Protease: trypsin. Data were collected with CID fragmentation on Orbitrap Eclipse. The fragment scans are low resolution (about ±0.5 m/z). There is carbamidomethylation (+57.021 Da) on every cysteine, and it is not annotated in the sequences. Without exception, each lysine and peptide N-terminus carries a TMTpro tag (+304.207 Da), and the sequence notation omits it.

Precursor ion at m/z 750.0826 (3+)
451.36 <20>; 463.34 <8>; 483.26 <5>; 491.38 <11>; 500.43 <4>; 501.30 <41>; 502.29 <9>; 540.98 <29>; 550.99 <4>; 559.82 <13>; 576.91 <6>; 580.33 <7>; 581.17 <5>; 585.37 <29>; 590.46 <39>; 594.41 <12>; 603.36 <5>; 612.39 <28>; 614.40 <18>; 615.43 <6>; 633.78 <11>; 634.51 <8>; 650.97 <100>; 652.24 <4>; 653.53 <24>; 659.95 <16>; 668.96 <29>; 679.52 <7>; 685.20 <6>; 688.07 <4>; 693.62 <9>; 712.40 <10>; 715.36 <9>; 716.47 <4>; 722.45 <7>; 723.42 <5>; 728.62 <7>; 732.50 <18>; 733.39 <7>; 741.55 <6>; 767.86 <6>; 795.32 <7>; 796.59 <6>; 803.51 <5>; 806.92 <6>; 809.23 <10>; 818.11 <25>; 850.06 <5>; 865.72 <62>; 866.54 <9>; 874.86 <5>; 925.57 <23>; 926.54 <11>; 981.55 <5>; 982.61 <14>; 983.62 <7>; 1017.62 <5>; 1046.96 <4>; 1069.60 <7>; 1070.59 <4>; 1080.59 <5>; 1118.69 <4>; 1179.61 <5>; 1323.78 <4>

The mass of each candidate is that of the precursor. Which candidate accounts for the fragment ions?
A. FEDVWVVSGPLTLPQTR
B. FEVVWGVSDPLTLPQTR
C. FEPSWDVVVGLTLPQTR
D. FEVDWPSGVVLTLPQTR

Select A (FEDVWVVSGPLTLPQTR). How many b and y ions match? 15 for A, 7 for B, 4 for C and 8 for D.

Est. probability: 0.99
Assignments: 501.30 y4; 614.40 y5; 715.36 y6; 925.57 y8; 463.34 y8 2+; 982.61 y9; 1069.60 y10; 634.51 y12 2+; 795.32 b4; 981.55 b5; 1080.59 b6; 540.98 b6 2+; 1179.61 b7; 590.46 b7 2+; 633.78 b8 2+; 1323.78 b9; 818.11 b12 2+; 653.53 b9-H2O 2+; 809.23 b12-H2O 2+; 865.72 b13-H2O 2+; 502.29 y4 isotope; 615.43 y5 isotope; 716.47 y6 isotope; 926.54 y8 isotope; 983.62 y9 isotope; 1070.59 y10 isotope